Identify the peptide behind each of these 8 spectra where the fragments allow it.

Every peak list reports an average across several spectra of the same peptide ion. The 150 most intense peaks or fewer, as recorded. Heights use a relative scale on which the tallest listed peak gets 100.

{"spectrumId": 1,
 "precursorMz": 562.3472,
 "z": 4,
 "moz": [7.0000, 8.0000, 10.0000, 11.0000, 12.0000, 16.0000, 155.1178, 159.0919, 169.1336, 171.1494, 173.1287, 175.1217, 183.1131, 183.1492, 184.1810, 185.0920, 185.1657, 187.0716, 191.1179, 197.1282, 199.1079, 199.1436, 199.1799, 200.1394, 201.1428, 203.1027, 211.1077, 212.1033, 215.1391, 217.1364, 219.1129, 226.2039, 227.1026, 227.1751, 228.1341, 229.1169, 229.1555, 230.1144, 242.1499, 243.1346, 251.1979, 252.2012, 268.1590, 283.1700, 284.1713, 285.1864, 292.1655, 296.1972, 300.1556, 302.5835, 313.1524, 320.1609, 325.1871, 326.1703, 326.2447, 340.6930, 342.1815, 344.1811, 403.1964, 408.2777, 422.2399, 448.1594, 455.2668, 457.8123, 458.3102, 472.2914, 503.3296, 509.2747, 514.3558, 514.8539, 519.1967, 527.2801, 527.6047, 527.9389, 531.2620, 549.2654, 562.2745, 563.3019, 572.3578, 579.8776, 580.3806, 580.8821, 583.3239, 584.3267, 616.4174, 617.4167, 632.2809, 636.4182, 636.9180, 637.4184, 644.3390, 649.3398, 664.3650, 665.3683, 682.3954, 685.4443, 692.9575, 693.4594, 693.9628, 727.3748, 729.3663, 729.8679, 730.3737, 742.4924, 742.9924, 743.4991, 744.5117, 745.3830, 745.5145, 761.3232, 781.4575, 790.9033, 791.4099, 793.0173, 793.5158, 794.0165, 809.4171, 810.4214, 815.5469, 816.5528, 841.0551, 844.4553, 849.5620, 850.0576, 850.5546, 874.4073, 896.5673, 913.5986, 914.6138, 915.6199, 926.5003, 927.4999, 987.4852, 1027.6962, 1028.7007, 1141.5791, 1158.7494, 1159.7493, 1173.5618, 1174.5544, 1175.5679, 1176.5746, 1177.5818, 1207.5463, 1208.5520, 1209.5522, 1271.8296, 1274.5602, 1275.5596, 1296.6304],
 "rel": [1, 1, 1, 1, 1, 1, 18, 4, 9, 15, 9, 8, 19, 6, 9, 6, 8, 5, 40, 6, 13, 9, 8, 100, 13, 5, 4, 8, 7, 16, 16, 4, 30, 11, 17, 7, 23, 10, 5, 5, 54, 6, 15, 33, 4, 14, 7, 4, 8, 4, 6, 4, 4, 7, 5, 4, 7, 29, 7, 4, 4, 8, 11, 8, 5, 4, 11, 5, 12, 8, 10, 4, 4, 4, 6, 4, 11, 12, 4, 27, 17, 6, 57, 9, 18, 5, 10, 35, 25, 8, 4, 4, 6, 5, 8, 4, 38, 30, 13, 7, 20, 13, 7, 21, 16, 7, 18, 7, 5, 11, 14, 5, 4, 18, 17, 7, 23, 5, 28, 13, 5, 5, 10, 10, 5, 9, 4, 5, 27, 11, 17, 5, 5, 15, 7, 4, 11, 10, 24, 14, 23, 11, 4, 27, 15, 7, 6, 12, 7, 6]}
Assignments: a2 at 191.1179, y3-NH3^2 at 200.1394, b2 at 219.1129, a3 at 292.1655, b3 at 320.1609, internal VLL at 326.2447, b4-H2O at 403.1964, y7^2 at 408.2777, y8^2 at 457.8123, y8^2 isotope at 458.3102, y4 at 503.3296, y9^2 at 514.3558, y9^2 isotope at 514.8539, b5-H2O at 531.2620, b5 at 549.2654, y10^2 at 579.8776, y10^2 isotope at 580.3806, y10^2 2nd isotope at 580.8821, y5 at 616.4174, y5 isotope at 617.4167, y11^2 at 636.4182, y11^2 isotope at 636.9180, y11^2 2nd isotope at 637.4184, b6-H2O at 644.3390, y12^2 at 692.9575, y12^2 isotope at 693.4594, y12^2 2nd isotope at 693.9628, y13^2 at 742.4924, y13^2 isotope at 742.9924, y13^2 2nd isotope at 743.4991, y6 at 744.5117, b7-H2O at 745.3830, y6 isotope at 745.5145, y14^2 at 793.0173, y14^2 isotope at 793.5158, y14^2 2nd isotope at 794.0165, y7 at 815.5469, y7 isotope at 816.5528, y15-NH3^2 at 841.0551, b8-H2O at 844.4553, y15^2 at 849.5620, y15^2 isotope at 850.0576, y15^2 2nd isotope at 850.5546, y16^2 at 913.5986, y8 at 914.6138, y8 isotope at 915.6199, y9 at 1027.6962, y9 isotope at 1028.7007, y10 at 1158.7494, y10 isotope at 1159.7493, y11 at 1271.8296
Candidate sequences:
  AFTTQLTVLLMLVAKLSRLK, 99%
Theoretical neutral mass: 2245.3596 Da
Cleavages seen: 15 of 19
Protein: Glutamine--fructose-6-phosphate aminotransferase [isomerizing] (glmS, P17169)

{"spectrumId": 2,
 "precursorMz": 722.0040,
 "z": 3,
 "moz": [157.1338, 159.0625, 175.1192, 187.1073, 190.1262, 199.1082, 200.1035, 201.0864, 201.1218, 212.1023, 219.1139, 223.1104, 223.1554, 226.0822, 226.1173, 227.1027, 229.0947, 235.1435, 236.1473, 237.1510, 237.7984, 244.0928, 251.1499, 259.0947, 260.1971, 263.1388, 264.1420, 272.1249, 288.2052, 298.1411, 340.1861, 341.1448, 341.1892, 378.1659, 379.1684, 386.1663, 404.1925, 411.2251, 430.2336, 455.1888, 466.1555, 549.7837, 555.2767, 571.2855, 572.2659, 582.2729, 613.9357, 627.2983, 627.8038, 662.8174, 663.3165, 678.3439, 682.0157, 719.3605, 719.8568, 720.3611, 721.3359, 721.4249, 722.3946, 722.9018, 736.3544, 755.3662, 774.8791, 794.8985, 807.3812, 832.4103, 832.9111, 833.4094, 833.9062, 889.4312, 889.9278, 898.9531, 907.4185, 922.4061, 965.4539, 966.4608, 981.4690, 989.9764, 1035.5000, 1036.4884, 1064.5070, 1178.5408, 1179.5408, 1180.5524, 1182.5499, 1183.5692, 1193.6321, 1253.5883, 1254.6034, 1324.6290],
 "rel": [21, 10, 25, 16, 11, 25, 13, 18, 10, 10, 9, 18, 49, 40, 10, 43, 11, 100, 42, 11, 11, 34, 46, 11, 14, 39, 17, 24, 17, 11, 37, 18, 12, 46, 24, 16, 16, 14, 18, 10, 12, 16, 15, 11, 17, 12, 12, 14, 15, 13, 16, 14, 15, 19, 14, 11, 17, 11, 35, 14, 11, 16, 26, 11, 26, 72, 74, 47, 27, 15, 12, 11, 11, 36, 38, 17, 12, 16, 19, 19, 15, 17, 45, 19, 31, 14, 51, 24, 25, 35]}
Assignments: b3 at 272.1249, internal PEL at 340.1861, internal NPE at 341.1448, internal PEL isotope at 341.1892, y6^2 at 404.1925, internal PELA at 411.2251, y10^2 at 627.2983, y10^2 isotope at 627.8038, y11^2 at 662.8174, y11^2 isotope at 663.3165, y5 at 678.3439, y12^2 at 719.3605, y12^2 isotope at 719.8568, y12^2 2nd isotope at 720.3611, y13-H2O^2 at 774.8791, y6 at 807.3812, y14^2 at 832.4103, y14^2 isotope at 832.9111, y14^2 2nd isotope at 833.4094, y14^2 3rd isotope at 833.9062, y15^2 at 889.4312, y15^2 isotope at 889.9278, y7 at 922.4061, y8 at 1035.5000, y8 isotope at 1036.4884, y9 at 1182.5499, y9 isotope at 1183.5692, y10 at 1253.5883, y10 isotope at 1254.6034, y11 at 1324.6290
Candidate sequences:
  AAEN(deam)NPELAAFIDEC(cam)RNTK, 70%
  AAENN(deam)PELAAFIDEC(cam)RNTK, 25%
Too few site-determining ions to place the modification firmly.
Protein: Leucine--tRNA ligase (leuS, P07813)

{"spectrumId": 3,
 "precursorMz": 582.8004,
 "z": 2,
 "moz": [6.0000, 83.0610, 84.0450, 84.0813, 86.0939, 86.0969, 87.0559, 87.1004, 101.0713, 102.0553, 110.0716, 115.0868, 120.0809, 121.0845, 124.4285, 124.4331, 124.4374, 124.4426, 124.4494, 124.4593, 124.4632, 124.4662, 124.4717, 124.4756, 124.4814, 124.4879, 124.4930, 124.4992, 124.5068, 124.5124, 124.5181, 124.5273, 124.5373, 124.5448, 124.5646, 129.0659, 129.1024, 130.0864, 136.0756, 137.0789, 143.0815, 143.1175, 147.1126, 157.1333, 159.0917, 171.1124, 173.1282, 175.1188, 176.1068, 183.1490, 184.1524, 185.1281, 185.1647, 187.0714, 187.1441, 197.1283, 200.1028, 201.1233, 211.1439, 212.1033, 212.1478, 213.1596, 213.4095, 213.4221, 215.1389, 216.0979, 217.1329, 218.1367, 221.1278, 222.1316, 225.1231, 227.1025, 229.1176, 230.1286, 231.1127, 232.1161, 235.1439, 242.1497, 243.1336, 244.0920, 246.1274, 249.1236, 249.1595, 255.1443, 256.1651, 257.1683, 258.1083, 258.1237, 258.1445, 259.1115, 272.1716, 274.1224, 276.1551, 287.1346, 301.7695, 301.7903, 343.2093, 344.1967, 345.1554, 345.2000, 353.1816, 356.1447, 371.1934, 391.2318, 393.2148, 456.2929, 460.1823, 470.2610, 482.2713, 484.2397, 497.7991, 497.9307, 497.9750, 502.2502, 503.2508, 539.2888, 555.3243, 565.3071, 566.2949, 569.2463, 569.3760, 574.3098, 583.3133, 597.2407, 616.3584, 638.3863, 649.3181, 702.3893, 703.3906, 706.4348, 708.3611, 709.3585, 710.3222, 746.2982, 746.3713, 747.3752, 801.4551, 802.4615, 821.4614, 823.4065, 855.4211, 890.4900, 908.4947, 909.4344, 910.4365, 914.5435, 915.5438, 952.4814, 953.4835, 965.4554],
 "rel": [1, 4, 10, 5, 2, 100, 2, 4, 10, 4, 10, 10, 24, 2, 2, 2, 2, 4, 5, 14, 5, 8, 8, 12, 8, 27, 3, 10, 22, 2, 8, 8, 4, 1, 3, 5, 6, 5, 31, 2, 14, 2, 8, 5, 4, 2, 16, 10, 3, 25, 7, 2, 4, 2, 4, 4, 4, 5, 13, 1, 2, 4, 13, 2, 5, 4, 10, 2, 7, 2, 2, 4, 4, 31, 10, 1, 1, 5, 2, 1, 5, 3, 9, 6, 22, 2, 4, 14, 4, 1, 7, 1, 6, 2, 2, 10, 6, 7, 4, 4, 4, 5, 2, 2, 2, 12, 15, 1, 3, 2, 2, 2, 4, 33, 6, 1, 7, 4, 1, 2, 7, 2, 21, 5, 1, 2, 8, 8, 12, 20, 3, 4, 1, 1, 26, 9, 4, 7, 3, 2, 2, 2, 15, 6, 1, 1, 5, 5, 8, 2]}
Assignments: imm(E-H2O) at 84.0450, imm(K-NH3) at 84.0813, imm(L/I) at 86.0969, imm(L/I) isotope at 87.1004, imm(E) at 102.0553, a2 at 115.0868, imm(F) at 120.0809, imm(F) isotope at 121.0845, y1-H2O at 129.1024, y1-NH3 at 130.0864, imm(Y) at 136.0756, imm(Y) isotope at 137.0789, b2 at 143.0815, y1 at 147.1126, b3 at 256.1651, b3 isotope at 257.1683, y2-H2O at 258.1445, y2 at 276.1551, internal PEE at 356.1447, y4-H2O at 484.2397, y4 at 502.2502, y4 isotope at 503.2508, y5 at 649.3181, y6 at 746.3713, y6 isotope at 747.3752, y7 at 909.4344, y7 isotope at 910.4365
Candidate sequences:
  AALYPFPEEK, 99%
Theoretical neutral mass: 1163.5863 Da
Cleavages seen: 7 of 9
Protein: Amino-acid acetyltransferase (argA, P0A6C5)

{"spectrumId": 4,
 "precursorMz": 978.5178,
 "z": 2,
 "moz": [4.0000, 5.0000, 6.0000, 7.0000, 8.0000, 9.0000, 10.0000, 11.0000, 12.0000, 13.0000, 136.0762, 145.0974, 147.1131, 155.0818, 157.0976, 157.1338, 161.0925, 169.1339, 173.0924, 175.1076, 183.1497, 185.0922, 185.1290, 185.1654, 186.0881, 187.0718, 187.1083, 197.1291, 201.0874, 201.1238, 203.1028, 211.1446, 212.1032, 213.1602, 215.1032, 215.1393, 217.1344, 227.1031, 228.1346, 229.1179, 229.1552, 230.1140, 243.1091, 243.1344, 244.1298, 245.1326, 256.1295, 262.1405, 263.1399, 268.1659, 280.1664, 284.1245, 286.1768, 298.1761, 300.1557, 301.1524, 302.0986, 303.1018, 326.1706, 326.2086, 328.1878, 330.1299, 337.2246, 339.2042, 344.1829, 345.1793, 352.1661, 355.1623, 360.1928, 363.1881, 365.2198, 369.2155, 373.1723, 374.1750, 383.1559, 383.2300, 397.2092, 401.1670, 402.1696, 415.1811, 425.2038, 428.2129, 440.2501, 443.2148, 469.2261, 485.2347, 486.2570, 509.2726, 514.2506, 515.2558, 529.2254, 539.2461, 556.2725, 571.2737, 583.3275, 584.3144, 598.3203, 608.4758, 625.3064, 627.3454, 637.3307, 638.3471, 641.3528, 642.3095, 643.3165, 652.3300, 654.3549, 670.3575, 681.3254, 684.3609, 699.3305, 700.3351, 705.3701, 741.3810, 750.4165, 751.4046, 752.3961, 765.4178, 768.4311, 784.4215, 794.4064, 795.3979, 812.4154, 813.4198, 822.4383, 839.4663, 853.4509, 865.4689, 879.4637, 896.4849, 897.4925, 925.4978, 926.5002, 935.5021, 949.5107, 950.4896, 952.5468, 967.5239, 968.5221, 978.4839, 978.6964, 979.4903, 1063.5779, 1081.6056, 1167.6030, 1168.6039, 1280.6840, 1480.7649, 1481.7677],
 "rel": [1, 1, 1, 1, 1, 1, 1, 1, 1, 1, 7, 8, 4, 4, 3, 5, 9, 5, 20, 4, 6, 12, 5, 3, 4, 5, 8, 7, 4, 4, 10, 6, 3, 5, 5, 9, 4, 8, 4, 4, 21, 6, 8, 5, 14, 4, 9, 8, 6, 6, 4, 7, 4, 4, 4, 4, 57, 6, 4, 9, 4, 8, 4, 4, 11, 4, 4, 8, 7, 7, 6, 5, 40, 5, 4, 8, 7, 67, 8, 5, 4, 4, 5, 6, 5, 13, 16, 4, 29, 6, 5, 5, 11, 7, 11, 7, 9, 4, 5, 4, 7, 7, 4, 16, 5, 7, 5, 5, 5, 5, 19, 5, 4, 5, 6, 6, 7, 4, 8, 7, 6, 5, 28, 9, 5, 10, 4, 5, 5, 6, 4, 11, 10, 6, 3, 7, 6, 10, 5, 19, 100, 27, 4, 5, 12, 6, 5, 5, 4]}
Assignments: y2 at 161.0925, b2 at 187.0718, y3-H2O at 244.1298, y3-H2O isotope at 245.1326, y3 at 262.1405, internal ALT-H2O at 268.1659, internal ALT at 286.1768, b3 at 302.0986, b3 isotope at 303.1018, internal DVI at 328.1878, internal DDV at 330.1299, y4-H2O at 345.1793, y4 at 363.1881, a4 at 373.1723, a4 isotope at 374.1750, b4-H2O at 383.1559, b4 at 401.1670, b4 isotope at 402.1696, internal DDVI at 443.2148, internal NQLE at 485.2347, a5 at 486.2570, b5 at 514.2506, b5 isotope at 515.2558, b6 at 642.3095, b6 isotope at 643.3165, b7-H2O at 681.3254, b7 at 699.3305, b7 isotope at 700.3351, a8 at 784.4215, b8-H2O at 794.4064, b8-H2O isotope at 795.3979, b8 at 812.4154, b8 isotope at 813.4198, a9 at 897.4925, b9 at 925.4978, b9 isotope at 926.5002, b11 at 1167.6030, b11 isotope at 1168.6039, b12 at 1280.6840, b14 at 1480.7649, b14 isotope at 1481.7677
Candidate sequences:
  ADDVIQGIINQLEALTTAA, 99%
Theoretical neutral mass: 1955.0211 Da
Cleavages seen: 14 of 18

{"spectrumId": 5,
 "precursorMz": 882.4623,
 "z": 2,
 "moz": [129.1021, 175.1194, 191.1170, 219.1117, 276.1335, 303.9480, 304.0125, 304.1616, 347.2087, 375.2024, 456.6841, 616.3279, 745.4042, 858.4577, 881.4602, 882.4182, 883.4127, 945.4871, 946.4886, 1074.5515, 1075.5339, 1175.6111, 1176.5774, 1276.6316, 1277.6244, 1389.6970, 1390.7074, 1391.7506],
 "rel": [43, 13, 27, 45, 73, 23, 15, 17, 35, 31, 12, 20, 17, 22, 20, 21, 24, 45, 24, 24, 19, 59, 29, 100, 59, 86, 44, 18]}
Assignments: y1 at 175.1194, a2 at 191.1170, b2 at 219.1117, b3 at 276.1335, y2 at 304.1616, a4 at 347.2087, b4 at 375.2024, y5 at 616.3279, y6 at 745.4042, y7 at 858.4577, y8 at 945.4871, y8 isotope at 946.4886, y9 at 1074.5515, y10 at 1175.6111, b12 at 1276.6316, b12 isotope at 1277.6244, y12 at 1389.6970, y12 isotope at 1390.7074
Candidate sequences:
  AFGVLTTESIEQAIER, 99%
Theoretical neutral mass: 1762.9101 Da
Cleavages seen: 12 of 15
Protein: 6,7-dimethyl-8-ribityllumazine synthase (ribE, P61714)

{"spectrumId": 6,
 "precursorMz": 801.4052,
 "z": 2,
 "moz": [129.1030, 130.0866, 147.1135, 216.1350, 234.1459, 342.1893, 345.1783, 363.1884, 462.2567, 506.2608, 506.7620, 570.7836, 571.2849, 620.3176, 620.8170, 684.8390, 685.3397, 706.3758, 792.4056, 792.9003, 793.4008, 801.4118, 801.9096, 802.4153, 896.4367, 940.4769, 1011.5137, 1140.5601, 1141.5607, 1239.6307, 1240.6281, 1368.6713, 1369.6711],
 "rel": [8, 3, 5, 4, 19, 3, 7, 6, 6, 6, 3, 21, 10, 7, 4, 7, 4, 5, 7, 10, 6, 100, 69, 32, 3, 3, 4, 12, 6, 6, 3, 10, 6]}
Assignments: y1-H2O at 129.1030, y1-NH3 at 130.0866, y1 at 147.1135, y2-H2O at 216.1350, y2 at 234.1459, b3 at 342.1893, y3-H2O at 345.1783, y3 at 363.1884, y4 at 462.2567, b9^2 at 506.2608, b9^2 isotope at 506.7620, b10^2 at 570.7836, b10^2 isotope at 571.2849, b11^2 at 620.3176, b11^2 isotope at 620.8170, b12^2 at 684.8390, b12^2 isotope at 685.3397, b6 at 706.3758, p-H2O^2 at 792.4056, p-NH3^2 at 792.9003, p-NH3^2 isotope at 793.4008, p^2 at 801.4118, p^2 isotope at 801.9096, p^2 2nd isotope at 802.4153, y8 at 896.4367, b8 at 940.4769, b9 at 1011.5137, b10 at 1140.5601, b10 isotope at 1141.5607, b11 at 1239.6307, b11 isotope at 1240.6281, b12 at 1368.6713, b12 isotope at 1369.6711
Candidate sequences:
  ANRHNISFAEVESK, 99%
Theoretical neutral mass: 1600.7958 Da
Cleavages seen: 8 of 13
Protein: D-alanine--D-alanine ligase A (ddlA, P0A6J8)

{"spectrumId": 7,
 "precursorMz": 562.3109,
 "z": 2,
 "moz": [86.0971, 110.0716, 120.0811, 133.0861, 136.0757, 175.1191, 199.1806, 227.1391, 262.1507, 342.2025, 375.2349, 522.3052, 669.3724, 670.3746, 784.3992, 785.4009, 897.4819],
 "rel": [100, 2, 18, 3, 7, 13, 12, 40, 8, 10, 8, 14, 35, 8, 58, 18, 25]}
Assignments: imm(L/I) at 86.0971, imm(F) at 120.0811, y1 at 175.1191, b2 at 227.1391, y2 at 262.1507, internal LLD at 342.2025, y3 at 375.2349, y4 at 522.3052, y5 at 669.3724, y5 isotope at 670.3746, y6 at 784.3992, y6 isotope at 785.4009, y7 at 897.4819
Candidate sequences:
  (ac)-ALLDFFLSR, 99%
Theoretical neutral mass: 1122.6073 Da
Cleavages seen: 7 of 8
Protein: Cell division topological specificity factor (minE, P0A734)

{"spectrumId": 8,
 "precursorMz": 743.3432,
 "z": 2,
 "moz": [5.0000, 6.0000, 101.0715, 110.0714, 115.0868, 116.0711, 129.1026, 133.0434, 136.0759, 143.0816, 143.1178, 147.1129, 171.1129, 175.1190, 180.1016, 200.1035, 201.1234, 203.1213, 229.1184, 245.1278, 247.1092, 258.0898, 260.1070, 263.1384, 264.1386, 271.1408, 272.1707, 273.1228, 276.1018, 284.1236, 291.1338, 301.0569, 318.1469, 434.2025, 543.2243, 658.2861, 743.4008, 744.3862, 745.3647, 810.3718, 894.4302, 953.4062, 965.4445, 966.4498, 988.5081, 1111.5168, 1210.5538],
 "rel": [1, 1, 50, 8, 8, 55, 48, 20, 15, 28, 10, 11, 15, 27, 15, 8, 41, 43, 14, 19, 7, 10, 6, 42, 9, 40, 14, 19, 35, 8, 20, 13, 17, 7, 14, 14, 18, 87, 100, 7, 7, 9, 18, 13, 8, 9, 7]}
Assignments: imm(Q) at 101.0715, imm(H) at 110.0714, a2 at 115.0868, y1 at 116.0711, imm(C(cam)) at 133.0434, imm(Y) at 136.0759, b2 at 143.0816, y2-H2O at 258.0898, b3 at 271.1408, y2 at 276.1018, internal PGE at 284.1236, b4 at 434.2025, y5-H2O at 543.2243, y6 at 658.2861, y9 at 953.4062, b10-NH3 at 965.4445, b10-NH3 isotope at 966.4498, b11 at 1111.5168
Candidate sequences:
  AAQYVASHPGEVC(cam)P, 99%
Theoretical neutral mass: 1484.6718 Da
Cleavages seen: 8 of 13
Protein: Alkyl hydroperoxide reductase C (ahpC, P0AE08)

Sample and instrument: Taxon: Escherichia coli. The spectra were recorded with HCD fragmentation.